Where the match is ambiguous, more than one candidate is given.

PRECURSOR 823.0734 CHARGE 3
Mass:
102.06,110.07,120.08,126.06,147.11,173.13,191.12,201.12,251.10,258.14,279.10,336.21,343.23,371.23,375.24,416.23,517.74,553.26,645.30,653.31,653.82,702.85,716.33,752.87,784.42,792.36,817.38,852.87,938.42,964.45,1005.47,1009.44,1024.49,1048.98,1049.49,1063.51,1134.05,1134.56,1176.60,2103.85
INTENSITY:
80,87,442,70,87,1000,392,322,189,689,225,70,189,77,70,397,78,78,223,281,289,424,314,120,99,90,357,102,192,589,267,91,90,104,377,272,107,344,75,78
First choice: SLGISPFHEHAEVVFTANDSGPR, near certain
Modifications: none
Chemical formula: C109H163N31O35
Calculated mass: 2466.1928 Da
Mass error: +2.3 ppm
Matched intensity: 70%
Bond coverage: 12 of 22
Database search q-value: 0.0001
Peak identities: {"173.13": "a2", "258.14": "b3", "964.45": "y9", "120.08": "F immonium", "702.85": "b13^2", "416.23": "y4", "817.38": "y8", "201.12": "b2", "716.33": "y7", "653.82": "b12^2 M+1", "653.31": "b12^2", "1063.51": "y10", "1005.47": "y18^2", "645.30": "y6", "343.23": "a4", "1134.05": "y21^2", "1048.98": "y19^2", "110.07": "H immonium", "102.06": "E immonium", "371.23": "b4", "1176.60": "b11"}

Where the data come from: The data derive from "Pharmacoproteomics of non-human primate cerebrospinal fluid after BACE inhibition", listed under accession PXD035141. The sample was obtained from Macaca mulatta. Proteins were cut into peptides with trypsin. Acquisition details: instrument Q Exactive, fragmentation HCD.